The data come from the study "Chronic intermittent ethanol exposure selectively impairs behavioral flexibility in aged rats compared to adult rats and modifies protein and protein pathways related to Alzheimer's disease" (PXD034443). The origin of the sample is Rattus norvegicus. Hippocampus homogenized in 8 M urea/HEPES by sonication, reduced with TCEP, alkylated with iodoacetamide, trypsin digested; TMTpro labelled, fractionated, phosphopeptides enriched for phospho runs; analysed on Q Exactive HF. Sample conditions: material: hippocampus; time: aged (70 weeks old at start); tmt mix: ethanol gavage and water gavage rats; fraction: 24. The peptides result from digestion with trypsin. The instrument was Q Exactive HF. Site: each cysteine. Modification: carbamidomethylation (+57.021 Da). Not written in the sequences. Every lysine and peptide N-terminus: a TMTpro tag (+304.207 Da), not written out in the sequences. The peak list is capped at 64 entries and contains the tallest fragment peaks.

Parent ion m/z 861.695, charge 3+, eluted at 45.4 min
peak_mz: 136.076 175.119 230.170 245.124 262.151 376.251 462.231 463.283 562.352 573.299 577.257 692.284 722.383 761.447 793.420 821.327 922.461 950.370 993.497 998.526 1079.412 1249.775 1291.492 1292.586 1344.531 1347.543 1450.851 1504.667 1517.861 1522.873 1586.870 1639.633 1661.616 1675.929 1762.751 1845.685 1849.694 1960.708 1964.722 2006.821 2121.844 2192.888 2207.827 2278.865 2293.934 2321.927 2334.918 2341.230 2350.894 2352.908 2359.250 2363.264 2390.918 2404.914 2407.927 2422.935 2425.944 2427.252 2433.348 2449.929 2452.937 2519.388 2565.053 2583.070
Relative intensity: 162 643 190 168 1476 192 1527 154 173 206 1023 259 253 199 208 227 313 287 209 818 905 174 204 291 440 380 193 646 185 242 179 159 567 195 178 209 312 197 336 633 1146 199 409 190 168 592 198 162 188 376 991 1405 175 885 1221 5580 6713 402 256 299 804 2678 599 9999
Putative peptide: no reliable match